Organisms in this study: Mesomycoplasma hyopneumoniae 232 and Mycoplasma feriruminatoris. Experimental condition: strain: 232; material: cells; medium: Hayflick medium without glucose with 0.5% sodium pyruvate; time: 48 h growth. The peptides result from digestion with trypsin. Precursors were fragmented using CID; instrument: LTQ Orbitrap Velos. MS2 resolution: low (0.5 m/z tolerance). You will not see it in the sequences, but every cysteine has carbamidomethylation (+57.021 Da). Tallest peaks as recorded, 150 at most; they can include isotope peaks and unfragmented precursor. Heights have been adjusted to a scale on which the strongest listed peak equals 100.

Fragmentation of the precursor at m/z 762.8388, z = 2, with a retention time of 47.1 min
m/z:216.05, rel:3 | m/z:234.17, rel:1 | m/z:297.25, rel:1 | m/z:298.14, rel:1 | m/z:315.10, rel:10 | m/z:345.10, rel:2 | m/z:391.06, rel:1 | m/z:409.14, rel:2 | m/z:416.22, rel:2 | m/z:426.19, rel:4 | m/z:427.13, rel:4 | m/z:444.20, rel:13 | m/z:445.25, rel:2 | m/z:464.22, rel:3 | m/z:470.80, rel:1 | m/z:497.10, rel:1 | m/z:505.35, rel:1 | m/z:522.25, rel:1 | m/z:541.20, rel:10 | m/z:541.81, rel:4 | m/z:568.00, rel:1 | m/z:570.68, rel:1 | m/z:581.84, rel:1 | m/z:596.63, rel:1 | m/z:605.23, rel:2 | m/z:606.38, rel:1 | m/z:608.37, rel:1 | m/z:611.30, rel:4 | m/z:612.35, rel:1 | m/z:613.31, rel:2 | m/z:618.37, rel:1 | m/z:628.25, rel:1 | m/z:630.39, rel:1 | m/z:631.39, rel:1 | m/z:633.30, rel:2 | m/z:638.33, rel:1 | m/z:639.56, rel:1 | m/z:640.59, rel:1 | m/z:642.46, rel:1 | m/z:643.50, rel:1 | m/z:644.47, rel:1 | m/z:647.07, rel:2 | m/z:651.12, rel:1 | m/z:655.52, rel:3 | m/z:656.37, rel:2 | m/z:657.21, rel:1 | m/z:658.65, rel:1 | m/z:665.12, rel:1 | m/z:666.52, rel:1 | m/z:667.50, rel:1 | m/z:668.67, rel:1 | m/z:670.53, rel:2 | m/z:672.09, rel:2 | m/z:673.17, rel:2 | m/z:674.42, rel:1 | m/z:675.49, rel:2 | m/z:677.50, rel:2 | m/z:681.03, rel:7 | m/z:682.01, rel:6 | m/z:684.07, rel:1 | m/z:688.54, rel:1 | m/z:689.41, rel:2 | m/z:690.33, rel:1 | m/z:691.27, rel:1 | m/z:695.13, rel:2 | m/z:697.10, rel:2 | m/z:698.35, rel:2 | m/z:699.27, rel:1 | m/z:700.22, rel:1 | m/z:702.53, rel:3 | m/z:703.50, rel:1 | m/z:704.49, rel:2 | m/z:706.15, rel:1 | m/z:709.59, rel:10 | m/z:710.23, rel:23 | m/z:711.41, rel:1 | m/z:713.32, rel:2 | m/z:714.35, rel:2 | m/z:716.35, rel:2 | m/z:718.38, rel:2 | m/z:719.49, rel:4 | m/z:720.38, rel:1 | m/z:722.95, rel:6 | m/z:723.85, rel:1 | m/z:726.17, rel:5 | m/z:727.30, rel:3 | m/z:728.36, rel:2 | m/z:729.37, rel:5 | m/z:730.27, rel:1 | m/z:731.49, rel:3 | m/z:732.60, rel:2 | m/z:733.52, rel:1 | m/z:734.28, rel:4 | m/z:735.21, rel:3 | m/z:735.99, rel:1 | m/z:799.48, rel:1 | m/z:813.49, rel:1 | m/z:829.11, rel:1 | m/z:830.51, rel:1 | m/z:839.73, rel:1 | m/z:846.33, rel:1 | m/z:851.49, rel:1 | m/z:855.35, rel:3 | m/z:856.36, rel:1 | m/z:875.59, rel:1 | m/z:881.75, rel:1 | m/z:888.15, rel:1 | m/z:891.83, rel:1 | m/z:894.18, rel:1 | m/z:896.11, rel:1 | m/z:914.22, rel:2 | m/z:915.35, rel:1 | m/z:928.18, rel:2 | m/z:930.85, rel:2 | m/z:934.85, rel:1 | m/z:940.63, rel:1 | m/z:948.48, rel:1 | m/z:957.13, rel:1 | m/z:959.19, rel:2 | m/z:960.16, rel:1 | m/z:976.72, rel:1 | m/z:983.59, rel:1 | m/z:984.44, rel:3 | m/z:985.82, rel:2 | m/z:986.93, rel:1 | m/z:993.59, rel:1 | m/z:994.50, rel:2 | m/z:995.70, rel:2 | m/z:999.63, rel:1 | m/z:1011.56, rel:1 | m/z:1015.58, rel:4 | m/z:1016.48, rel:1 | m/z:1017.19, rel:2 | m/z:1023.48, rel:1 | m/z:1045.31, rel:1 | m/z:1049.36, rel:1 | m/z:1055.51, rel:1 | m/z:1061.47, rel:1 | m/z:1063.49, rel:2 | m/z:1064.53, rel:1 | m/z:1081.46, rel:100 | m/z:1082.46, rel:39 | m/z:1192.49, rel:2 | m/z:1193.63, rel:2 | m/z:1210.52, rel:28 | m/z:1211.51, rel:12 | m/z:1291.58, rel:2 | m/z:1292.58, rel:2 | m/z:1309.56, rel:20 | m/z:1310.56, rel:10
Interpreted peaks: y4 = 464.22, y5 +F = 611.30, y6 +D = 726.17, y7 +E = 855.35, y8 +E = 984.44, y9 +P = 1081.46, y10 +E = 1210.52, y11 +V = 1309.56, y11++ = 655.52, y12++ +Q = 719.49, b2 +SQ = 216.05, b3 +V = 315.10, b4 +E = 444.20, b5 +P = 541.20, b8 +EED = 914.22, y9-H2O = 1063.49, y10-H2O = 1192.49, y12-H2O++ = 710.23, b4-H2O = 426.19, b4-NH3 = 427.13, a4 = 416.22, b4 isotope = 445.25, y5 isotope = 612.35, y6 isotope = 727.30, y7 isotope = 856.36, b8 isotope = 915.35, y9-H2O isotope = 1064.53, y9 isotope = 1082.46, y10 isotope = 1211.51, y11 isotope = 1310.56
What it could be:
* SQVEPEEDFTESK (prob. 99%)
Formula: C64H97N15O28
Calculated monoisotopic mass: 1523.6627 Da
Precursor error: +0.2 ppm
Protein match: DUF31 domain-containing protein (mhp650, Q5ZZQ7)
Residues: 314-326
Neutral mass: 1523.663 Da
Residues whose order the peaks leave open: T10-K13